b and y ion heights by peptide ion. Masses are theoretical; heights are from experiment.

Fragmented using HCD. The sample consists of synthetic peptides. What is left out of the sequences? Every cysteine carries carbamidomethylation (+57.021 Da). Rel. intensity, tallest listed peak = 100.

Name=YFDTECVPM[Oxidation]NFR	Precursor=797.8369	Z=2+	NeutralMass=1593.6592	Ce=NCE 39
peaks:
175.119, 97 = y1+; 311.139, 50 = b2+; 322.187, 25 = y2+; 426.166, 31 = b3+; 436.230, 41 = y3+
680.318, 100 = y5+; 779.387, 9 = y6+; 939.418, 21 = y7+

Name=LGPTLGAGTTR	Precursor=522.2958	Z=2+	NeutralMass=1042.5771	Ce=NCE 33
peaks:
171.113, 13 = b2+; 175.119, 3 = y1+; 268.166, 2 = b3+; 276.167, 1 = y2+; 338.193, 1 = y7++
369.213, 6 = b4+; 377.214, 1 = y3+; 388.717, 1 = y8++; 434.236, 14 = y4+; 437.243, 43 = y9++
465.754, 5 = y10++; 482.297, 2 = b5+; 505.273, 13 = y5+; 562.294, 100 = y6+; 610.356, 1 = b7+
675.378, 47 = y7+; 776.426, 28 = y8+; 873.479, 8 = y9+; 930.500, 14 = y10+

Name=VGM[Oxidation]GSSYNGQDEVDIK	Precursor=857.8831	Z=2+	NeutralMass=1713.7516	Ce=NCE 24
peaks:
147.113, 44 = y1+; 157.097, 2 = b2+; 260.197, 93 = y2+; 304.133, 31 = b3+; 361.154, 17 = b4+
375.224, 82 = y3+; 448.186, 23 = b5+; 474.292, 32 = y4+; 535.218, 12 = b6+; 603.335, 31 = y5+
634.294, 7 = y11++; 698.281, 19 = b7+; 706.320, 3 = y13++; 718.362, 37 = y6+; 779.838, 67 = y14++
808.349, 77 = y15++; 812.324, 37 = b8+; 846.420, 14 = y7+; 869.346, 3 = b9+; 903.442, 89 = y8+
997.404, 15 = b10+; 1017.485, 100 = y9+; 1112.431, 16 = b11+; 1180.548, 53 = y10+; 1241.474, 10 = b12+
1267.580, 65 = y11+; 1340.542, 16 = b13+; 1354.612, 22 = y12+; 1411.634, 50 = y13+; 1455.569, 32 = b14+
1568.653, 7 = b15+

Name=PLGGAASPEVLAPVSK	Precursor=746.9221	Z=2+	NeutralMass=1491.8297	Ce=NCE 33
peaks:
147.113, 100 = y1+; 211.144, 43 = b2+; 234.145, 23 = y2+; 268.166, 21 = b3+; 325.187, 17 = b4+
396.224, 15 = b5+; 430.266, 69 = y4+; 467.261, 11 = b6+; 501.303, 20 = y5+; 549.314, 5 = y11++
554.293, 12 = b7+; 614.387, 9 = y6+; 780.389, 6 = b9+; 879.457, 7 = b10+; 939.551, 28 = y9+
1026.583, 20 = y10+; 1063.578, 7 = b12+; 1097.620, 9 = y11+; 1168.657, 6 = y12+; 1282.700, 23 = y14+

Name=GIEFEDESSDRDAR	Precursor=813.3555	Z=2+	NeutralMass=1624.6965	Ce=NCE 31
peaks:
171.113, 10 = b2+; 175.119, 9 = y1+; 246.156, 100 = y2+; 300.155, 8 = b3+; 361.183, 5 = y3+
403.691, 5 = y7++; 447.224, 2 = b4+; 468.212, 32 = y8++; 517.284, 14 = y4+; 525.726, 8 = y9++
576.266, 1 = b5+; 590.247, 1 = y10++; 663.781, 17 = y11++; 691.293, 4 = b6+; 728.303, 5 = y12++
806.375, 4 = y7+; 820.336, 2 = b7+; 935.418, 4 = y8+; 1050.445, 1 = y9+; 1109.427, 2 = b10+
1265.528, 2 = b11+; 1380.555, 54 = b12+; 1451.592, 3 = b13+

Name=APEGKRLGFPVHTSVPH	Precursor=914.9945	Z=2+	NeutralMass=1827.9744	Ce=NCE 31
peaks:
156.077, 25 = y1+; 169.097, 1 = b2+; 253.130, 100 = y2+; 298.140, 1 = b3+; 352.198, 3 = y3+
355.161, 1 = b4+; 439.230, 4 = y4+; 483.256, 1 = b5+; 527.296, 1 = b10++; 540.278, 4 = y5+
639.357, 2 = b6+; 645.359, 11 = b12++; 673.870, 2 = y12++; 677.337, 3 = y6+; 695.883, 7 = b13++
737.917, 1 = y13++; 739.399, 13 = b14++; 752.441, 1 = b7+; 766.428, 10 = y14++; 788.933, 19 = b15++
809.463, 1 = b8+; 837.460, 5 = b16++; 873.458, 2 = y8+; 879.476, 1 = y16++; 956.531, 7 = b9+
1053.584, 1 = b10+; 1077.548, 1 = y10+; 1152.652, 7 = b11+; 1190.632, 1 = y11+; 1289.711, 3 = b12+
1346.733, 1 = y12+; 1390.759, 2 = b13+; 1477.791, 2 = b14+; 1531.849, 1 = y14+; 1576.859, 15 = b15+

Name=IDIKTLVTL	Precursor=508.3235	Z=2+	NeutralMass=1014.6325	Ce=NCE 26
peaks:
132.102, 44 = y1+; 229.118, 26 = b2+; 233.150, 100 = y2+; 332.218, 3 = y3+; 342.202, 3 = b3+
392.252, 3 = b7++; 442.776, 9 = b8++; 470.297, 4 = b4+; 571.345, 7 = b5+; 674.445, 14 = y6+
684.429, 21 = b6+; 783.497, 83 = b7+; 787.529, 32 = y7+; 884.545, 37 = b8+; 902.556, 33 = y8+

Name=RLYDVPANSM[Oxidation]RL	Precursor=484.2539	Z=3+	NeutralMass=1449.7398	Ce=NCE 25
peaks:
132.102, 1 = y1+; 261.639, 1 = y4++; 270.192, 1 = b2+; 274.645, 1 = b4++; 288.203, 1 = y2+
318.660, 2 = y5++; 324.179, 2 = b5++; 372.706, 5 = b6++; 402.705, 77 = y7++; 408.224, 1 = b7++
433.256, 2 = b3+; 435.238, 3 = y3+; 452.239, 1 = y8++; 465.246, 1 = b8++; 508.762, 1 = b9++
522.270, 10 = y4+; 548.283, 72 = b4+; 636.313, 33 = y5+; 647.351, 100 = b5+; 660.330, 1 = b11++
707.350, 20 = y6+; 804.403, 23 = y7+; 815.441, 7 = b7+; 929.484, 1 = b8+